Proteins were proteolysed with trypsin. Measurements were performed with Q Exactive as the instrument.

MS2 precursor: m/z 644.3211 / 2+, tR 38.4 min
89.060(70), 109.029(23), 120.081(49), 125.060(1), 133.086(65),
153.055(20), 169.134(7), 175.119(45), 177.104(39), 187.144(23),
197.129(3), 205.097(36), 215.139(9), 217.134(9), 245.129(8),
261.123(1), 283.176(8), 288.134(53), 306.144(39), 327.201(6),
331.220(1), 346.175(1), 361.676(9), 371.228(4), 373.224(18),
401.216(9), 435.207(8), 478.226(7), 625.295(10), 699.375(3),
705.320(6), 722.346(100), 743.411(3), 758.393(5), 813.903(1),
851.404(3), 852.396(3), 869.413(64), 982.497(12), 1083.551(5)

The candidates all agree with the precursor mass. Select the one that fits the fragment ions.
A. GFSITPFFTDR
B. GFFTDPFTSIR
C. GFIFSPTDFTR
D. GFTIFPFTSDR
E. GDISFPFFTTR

D
Match counts for b and y ions: 3 for A, 3 for B, 3 for C, 11 for D and 1 for E.

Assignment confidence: near certain, 99%
Labelled peaks: 175.119 -> y1 +R; 478.226 -> y4 +TSD; 625.295 -> y5 +F; 722.346 -> y6 +P; 361.676 -> y6²⁺; 869.413 -> y7 +F; 435.207 -> y7²⁺; 982.497 -> y8 +I; 1083.551 -> y9 +T; 205.097 -> b2 +GF; 306.144 -> b3 +T; 705.320 -> y6-NH3; 851.404 -> y7-H2O; 852.396 -> y7-NH3; 288.134 -> b3-H2O; 401.216 -> b4-H2O; 177.104 -> a2; 187.144 -> int TI-CO; 197.129 -> int TI-H2O; 215.139 -> int TI; 217.134 -> int FP-CO; 245.129 -> int FP; 346.175 -> int PFT; 120.081 -> immonium F